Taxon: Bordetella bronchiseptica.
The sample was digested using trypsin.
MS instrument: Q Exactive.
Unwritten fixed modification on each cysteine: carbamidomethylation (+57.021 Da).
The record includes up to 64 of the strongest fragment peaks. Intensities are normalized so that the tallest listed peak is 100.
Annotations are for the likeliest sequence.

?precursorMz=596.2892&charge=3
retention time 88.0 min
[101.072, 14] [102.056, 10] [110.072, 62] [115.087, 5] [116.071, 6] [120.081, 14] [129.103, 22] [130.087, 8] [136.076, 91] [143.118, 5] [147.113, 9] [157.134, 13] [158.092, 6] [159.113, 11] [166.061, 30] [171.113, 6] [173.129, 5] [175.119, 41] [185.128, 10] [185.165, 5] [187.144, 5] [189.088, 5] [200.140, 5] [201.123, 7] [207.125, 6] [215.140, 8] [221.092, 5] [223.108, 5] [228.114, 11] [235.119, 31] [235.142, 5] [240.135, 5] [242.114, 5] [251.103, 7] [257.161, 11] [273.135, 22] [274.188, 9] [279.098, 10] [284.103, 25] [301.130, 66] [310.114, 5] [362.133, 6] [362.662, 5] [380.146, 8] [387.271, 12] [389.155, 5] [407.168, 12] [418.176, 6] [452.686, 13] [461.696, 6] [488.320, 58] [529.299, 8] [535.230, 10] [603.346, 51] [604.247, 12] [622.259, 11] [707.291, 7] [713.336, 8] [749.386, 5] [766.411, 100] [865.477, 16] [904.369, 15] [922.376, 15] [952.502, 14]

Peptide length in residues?
Residues: 15.

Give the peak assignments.
175.119 y1 +R, 274.188 y2 +V, 387.271 y3 +I, 488.320 y4 +T, 603.346 y5 +D, 766.411 y6 +Y, 865.477 y7 +V, 952.502 y8 +S, 301.130 b2 +YH, 707.291 b6, 418.176 b7^2+ +Q, 922.376 b8 +S, 461.696 b8^2+, 158.092 y1-NH3, 257.161 y2-NH3, 749.386 y6-NH3, 904.369 b8-H2O, 452.686 b8-H2O^2+, 273.135 a2, 187.144 int(TI-CO), 207.125 int(HP-CO), 215.140 int(TI), 235.119 int(HP), 251.103 int(YD-CO), 279.098 int(YD), 310.114 int(HGD), 362.133 int(YDT-H2O), 380.146 int(YDT), 407.168 int(PHGD), 535.230 int(PHGDQ), 622.259 int(PHGDQS), 101.072 immonium Q, 110.072 immonium H, 136.076 immonium Y

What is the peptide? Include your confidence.
1. YHPHGDQSVYDTIVR (very strong, 99%)

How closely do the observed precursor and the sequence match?
The error is +1.3 ppm, given a calculated m/z of 596.2884.

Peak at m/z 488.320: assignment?
The identity of the m/z 488.320 peak is y4: the last 4 residues (TIVR), charge 1+.